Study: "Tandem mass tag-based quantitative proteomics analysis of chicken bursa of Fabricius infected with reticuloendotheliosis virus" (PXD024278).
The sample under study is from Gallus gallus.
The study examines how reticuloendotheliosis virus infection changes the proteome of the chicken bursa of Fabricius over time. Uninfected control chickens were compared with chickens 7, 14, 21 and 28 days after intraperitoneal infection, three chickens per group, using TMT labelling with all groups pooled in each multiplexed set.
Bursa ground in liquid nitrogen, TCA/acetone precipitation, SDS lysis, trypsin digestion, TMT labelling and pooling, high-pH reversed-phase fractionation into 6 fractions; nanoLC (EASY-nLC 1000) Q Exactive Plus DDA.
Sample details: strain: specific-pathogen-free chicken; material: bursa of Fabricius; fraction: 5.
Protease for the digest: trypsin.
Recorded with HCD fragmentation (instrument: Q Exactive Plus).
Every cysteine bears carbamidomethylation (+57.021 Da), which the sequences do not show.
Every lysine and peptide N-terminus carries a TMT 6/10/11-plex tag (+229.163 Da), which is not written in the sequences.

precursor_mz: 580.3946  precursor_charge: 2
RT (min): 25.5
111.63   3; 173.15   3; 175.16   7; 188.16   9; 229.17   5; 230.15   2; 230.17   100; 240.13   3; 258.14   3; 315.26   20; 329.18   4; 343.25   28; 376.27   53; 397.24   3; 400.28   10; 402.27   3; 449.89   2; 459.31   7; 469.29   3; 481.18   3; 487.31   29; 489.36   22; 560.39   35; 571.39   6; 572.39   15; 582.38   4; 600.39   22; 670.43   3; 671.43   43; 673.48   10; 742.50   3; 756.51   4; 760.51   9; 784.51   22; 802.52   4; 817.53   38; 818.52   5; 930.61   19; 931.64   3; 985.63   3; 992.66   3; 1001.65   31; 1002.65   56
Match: LGSIAIK (almost certain, 99%)
Modified residues: only the fixed ones | Chemical formula: C48[13C]8H100N10[15N]2O13 | Theoretical neutral mass: 1158.7742 Da | Bonds covered: 6 of 6 | Species: Gallus gallus | Stretches of unproven order: none
Peak annotations:
111.63   3 (?); 173.15   3 (?); 175.16   7 (?); 188.16   9 (?); 229.17   5 (?); 230.15   2 (?); 230.17   100 (intact tag); 240.13   3 (internal GSI-H2O); 258.14   3 (internal GSI); 315.26   20 (a1); 329.18   4 (internal GSIA); 343.25   28 (b1); 376.27   53 (y1); 397.24   3 (?); 400.28   10 (b2); 402.27   3 (?); 449.89   2 (?); 459.31   7 (a3); 469.29   3 (b3-H2O); 481.18   3 (?); 487.31   29 (b3); 489.36   22 (y2); 560.39   35 (y3); 571.39   6 (prec-H2O++); 572.39   15 (?); 582.38   4 (b4-H2O); 600.39   22 (b4); 670.43   3 (?); 671.43   43 (b5); 673.48   10 (y4); 742.50   3 (y5-H2O); 756.51   4 (a6); 760.51   9 (y5); 784.51   22 (b6); 802.52   4 (?); 817.53   38 (y6); 818.52   5 (?); 930.61   19 (?); 931.64   3 (?); 985.63   3 (?); 992.66   3 (?); 1001.65   31 (?); 1002.65   56 (?)